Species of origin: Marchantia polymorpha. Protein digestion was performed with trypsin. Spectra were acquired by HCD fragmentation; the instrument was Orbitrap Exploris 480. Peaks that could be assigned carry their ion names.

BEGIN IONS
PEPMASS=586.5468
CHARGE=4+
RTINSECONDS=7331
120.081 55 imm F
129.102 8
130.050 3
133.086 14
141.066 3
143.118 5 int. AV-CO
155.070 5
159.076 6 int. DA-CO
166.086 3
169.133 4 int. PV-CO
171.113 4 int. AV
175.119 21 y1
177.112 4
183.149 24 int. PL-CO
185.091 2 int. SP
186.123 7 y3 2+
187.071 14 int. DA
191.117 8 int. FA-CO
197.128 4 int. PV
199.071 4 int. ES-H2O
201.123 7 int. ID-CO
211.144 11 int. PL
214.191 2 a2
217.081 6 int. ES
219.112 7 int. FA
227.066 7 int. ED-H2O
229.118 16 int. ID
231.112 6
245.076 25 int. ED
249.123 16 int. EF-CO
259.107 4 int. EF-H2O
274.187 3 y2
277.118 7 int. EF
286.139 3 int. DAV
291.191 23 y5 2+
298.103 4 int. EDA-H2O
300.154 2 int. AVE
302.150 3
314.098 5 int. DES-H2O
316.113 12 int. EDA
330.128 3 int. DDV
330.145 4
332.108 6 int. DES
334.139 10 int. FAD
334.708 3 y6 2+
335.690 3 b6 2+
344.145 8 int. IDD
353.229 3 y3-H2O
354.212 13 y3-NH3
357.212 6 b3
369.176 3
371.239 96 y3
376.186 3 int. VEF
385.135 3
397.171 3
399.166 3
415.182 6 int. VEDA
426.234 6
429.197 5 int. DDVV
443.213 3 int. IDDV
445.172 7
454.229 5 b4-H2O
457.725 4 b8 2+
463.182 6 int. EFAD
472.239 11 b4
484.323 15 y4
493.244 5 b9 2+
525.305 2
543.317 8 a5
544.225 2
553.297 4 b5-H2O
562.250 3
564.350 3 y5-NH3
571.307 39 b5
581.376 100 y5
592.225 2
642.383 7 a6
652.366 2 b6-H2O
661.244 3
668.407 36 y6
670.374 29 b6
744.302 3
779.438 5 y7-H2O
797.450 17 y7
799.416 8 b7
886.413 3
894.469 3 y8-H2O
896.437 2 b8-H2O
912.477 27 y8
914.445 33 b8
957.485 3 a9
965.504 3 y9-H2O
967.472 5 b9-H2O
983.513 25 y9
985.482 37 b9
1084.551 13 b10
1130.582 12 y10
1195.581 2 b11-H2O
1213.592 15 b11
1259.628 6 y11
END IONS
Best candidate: KIDDVVEDAVEFADESPLPVR
Conf.: high, 99%
Other contenders: none in contention
Modifications: none; Theoretical neutral mass: 2342.1642 Da; Explained intensity: 91%; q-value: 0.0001; Protein: Pyruvate dehydrogenase E1 component subunit alpha (AXG93_1052s1020, A0A176VU04); Taxon: Marchantia polymorpha; Measured neutral mass: 2342.158 Da